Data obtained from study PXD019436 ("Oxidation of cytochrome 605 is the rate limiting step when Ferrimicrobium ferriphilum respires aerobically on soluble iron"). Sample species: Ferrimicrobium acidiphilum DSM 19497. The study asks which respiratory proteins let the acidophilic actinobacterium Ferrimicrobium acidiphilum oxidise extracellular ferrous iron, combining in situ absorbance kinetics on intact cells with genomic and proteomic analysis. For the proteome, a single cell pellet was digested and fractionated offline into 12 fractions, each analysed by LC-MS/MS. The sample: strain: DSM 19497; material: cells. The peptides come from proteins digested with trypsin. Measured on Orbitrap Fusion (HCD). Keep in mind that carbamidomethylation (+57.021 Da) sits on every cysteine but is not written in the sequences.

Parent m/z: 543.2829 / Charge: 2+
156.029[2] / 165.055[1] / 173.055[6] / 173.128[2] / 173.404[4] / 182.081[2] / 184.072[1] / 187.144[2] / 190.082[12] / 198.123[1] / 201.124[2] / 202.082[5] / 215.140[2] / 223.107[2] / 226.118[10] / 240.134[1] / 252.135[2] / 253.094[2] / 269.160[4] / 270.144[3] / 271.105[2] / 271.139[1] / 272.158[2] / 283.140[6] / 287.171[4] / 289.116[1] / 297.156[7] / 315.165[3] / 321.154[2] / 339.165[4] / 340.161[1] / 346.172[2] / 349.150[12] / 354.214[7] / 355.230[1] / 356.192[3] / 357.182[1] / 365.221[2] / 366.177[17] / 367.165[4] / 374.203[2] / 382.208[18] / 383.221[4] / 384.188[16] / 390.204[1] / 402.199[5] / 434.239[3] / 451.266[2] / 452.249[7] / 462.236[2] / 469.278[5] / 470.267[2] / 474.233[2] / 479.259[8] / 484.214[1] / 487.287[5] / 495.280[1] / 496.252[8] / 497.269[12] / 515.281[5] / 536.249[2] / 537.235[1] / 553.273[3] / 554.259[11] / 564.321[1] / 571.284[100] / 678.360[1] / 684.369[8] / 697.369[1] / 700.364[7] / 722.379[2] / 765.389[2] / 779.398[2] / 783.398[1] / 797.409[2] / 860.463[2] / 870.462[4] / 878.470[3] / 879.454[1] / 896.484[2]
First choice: GGSLSIPQGVNG
Est. probability: 0.99
Mods: none
Monoisotopic mass: 1084.5513 Da
Precursor mass error: -0.0 ppm
Intensity explained: 64%
Cleavages seen: 8 of 11
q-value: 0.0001
Protein match: Lipoprotein LpqB (FEAC_19450, A0A0D8FST7)
Organism: Ferrimicrobium acidiphilum
Observed mass: 1084.551 Da
Residues the ladder does not order: G1-S3, N11-G12
Annotation:
190.082  y2
346.172  y4
474.233  y5
571.284  y6
684.369  y7
202.082  b3
315.165  b4
402.199  b5
515.281  b6
797.409  b9
896.484  b10
173.055  y2-NH3
271.139  y3-H2O
554.259  y6-NH3
184.072  b3-H2O
297.156  b4-H2O
384.188  b5-H2O
497.269  b6-H2O
722.379  b8-H2O
779.398  b9-H2O
878.470  b10-H2O
879.454  b10-NH3
287.171  a4
374.203  a5
487.287  a6
173.128  internal SL-CO
198.123  internal PQ-CO
201.124  internal SL
226.118  internal PQ
283.140  internal PQG
382.208  internal PQGV
496.252  internal PQGVN